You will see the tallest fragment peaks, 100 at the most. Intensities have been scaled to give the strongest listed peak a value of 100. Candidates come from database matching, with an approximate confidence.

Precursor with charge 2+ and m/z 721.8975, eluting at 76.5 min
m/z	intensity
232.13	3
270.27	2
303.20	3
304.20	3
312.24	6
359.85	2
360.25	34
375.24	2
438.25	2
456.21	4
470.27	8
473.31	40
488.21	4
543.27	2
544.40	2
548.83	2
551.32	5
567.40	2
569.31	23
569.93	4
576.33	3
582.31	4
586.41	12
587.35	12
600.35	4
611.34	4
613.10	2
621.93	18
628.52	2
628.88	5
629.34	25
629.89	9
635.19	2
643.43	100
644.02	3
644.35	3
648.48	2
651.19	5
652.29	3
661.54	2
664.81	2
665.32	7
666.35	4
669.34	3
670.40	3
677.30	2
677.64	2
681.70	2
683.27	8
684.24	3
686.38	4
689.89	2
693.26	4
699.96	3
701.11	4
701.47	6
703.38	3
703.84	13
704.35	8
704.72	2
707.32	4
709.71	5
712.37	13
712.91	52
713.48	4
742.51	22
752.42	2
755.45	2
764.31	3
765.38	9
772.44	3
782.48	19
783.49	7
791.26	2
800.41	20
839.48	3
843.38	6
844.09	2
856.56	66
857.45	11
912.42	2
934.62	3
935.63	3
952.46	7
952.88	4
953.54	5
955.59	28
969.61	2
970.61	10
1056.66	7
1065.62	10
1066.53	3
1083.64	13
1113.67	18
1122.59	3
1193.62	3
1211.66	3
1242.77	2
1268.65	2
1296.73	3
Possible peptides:
* LSEGTVNVGIIGAGR: near certain, 99%
Modified residues: none; Calculated monoisotopic mass: 1441.7889 Da; Protein match: Inositol 2-dehydrogenase (AB1Y20_004409, A0AB34IW94); Taxon: Prymnesium parvum; Observed mass: 1441.780 Da; Residues the ladder does not order: L1-S2
Peak annotations:
  643.43 y7+
  856.56 y9+
  712.91 p-H2O++
  473.31 y5+
  360.25 y4+
  955.59 y10+
  569.31 b6-H2O+
  742.51 y8+
  800.41 b8+
  782.48 b8-H2O+
  621.93 y13++
  1113.67 y12+
  1083.64 b11+
  587.35 b6+
  586.41 y6+
  970.61 b10+
  1065.62 b11-H2O+
  470.27 b5-H2O+
  1056.66 y11+
  952.46 b10-H2O+
  701.47 b7+
  312.24 b3-H2O+
  488.21 b5+
  1211.66 b13+
  232.13 y2+
  772.44 a8+
  303.20 y3+
  1122.59 b12-H2O+
  1193.62 b13-H2O+
  1268.65 b14+
  1242.77 y13+

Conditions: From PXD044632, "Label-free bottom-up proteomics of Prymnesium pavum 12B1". Sample origin: Prymnesium parvum. Conditions of this sample: strain: 12B1; material: lyophilized cell pellet; extract: tryptic peptides (urea/SDS lysate). The digestion used trypsin. Precursors were fragmented using CID; instrument: Orbitrap Fusion. MS2 resolution: low (0.5 m/z tolerance).